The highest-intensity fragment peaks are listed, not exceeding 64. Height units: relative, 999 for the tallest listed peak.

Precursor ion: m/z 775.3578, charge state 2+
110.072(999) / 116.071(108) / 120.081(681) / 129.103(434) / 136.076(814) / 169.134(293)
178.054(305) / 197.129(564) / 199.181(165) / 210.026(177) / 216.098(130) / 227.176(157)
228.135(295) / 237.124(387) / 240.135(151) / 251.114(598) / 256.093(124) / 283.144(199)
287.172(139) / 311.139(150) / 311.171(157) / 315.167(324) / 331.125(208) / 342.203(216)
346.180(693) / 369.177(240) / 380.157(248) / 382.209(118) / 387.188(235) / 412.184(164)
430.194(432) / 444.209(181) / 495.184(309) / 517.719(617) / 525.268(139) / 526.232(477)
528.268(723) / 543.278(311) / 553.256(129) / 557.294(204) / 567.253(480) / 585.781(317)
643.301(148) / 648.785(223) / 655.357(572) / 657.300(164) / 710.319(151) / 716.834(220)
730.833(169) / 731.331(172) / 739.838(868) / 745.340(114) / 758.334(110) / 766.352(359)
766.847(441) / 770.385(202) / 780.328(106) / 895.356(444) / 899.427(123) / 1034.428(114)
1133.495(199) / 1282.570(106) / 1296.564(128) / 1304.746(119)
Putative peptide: (+42.01)-AHEDREDRVYFA - 0.99
Chemical formula: C67H96N20O23
Mass error: +3.4 ppm
Intensity explained: 56%
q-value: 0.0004
Neutral mass: 1548.701 Da
Interpreted peaks:
| m/z | ion |
|---|---|
| 110.072 | Imm-H |
| 120.081 | Imm-F |
| 136.076 | Imm-Y |
| 237.124 | y2 |
| 251.114 | b2 |
| 283.144 | internal-YF-CO |
| 311.139 | internal-YF |
| 380.157 | b3 |
| 495.184 | b4 |
| 517.719 | b8-NH3^2 |
| 526.232 | b8^2 |
| 528.268 | y8^2 |
| 567.253 | b9-NH3^2 |
| 585.781 | y9^2 |
| 648.785 | b10-NH3^2 |
| 655.357 | y5 |
| 657.300 | b10^2 |
| 710.319 | y11-NH3^2 |
| 730.833 | b11^2 |
| 731.331 | b11^2 iso1 |
| 766.352 | precursor-H2O^2 |
| 766.847 | precursor-NH3^2 |
| 770.385 | y6 |
| 780.328 | b6 |
| 895.356 | b7 |
| 899.427 | y7 |
| 1034.428 | b8-NH3 |
| 1133.495 | b9-NH3 |
| 1282.570 | y10-NH3 |
| 1296.564 | b10-NH3 |

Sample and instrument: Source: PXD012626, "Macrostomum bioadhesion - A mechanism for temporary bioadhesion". Source species: Macrostomum lignano. Experimental condition: strain: DV1; material: tail tissue; extract: deglycosylated. Proteins were cut into peptides with Lys-N. Acquisition: HCD on Q Exactive.